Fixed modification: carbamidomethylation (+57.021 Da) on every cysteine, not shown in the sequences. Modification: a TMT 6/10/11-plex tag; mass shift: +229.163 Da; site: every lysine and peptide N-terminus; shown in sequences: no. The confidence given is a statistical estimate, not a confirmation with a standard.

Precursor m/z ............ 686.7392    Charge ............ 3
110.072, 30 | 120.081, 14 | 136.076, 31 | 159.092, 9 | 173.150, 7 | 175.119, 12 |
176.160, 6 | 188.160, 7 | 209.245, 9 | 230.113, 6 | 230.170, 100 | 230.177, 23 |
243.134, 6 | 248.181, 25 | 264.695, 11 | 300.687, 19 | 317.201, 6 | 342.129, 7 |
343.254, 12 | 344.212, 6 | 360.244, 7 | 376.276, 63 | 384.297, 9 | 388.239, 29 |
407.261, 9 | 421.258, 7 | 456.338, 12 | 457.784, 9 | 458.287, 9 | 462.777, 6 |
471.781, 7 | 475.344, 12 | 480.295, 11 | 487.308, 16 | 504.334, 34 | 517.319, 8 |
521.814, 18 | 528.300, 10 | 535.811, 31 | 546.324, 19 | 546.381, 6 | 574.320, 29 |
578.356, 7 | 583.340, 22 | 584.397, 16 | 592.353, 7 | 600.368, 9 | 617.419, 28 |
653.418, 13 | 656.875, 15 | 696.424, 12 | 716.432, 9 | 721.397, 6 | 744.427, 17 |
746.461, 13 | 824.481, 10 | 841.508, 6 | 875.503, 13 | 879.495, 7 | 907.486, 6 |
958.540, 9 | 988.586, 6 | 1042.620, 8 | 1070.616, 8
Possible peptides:
#1 VRDLQTQLEELQK | 0.99
PTMs: only the fixed ones | Chemical formula: C84[13C]8H158N22[15N]2O28 | Mass error: +3.5 ppm | Taxon: Homo sapiens | Observed mass: 2057.196 Da | Stretches of unproven order: V1-D3, L4-Q5
Fragment matches:
tag ion 230.170
y(1) 376.276
y(2) 504.334
b(7)++ 535.811
y(3) 617.419
b(3)-NH3 583.340
b(3)++ 300.687
y(2)-NH3 487.308
b(9)++ 656.875
y(5) 875.503
y(4) 746.461
b(4)-NH3 696.424
b(5)-NH3 824.481
b(3) 600.368
a(7) 1042.620
b(7) 1070.616
b(6)++ 471.781
b(5)++ 421.258
b(8)++ 592.353
b(10)++ 721.397
b(6)-H2O++ 462.777
y(6) 988.586
b(5) 841.508

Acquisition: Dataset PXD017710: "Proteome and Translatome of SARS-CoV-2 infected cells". Source organism: Homo sapiens. Peptides were produced with trypsin as the protease. Acquisition details: instrument Q Exactive HF, fragmentation HCD.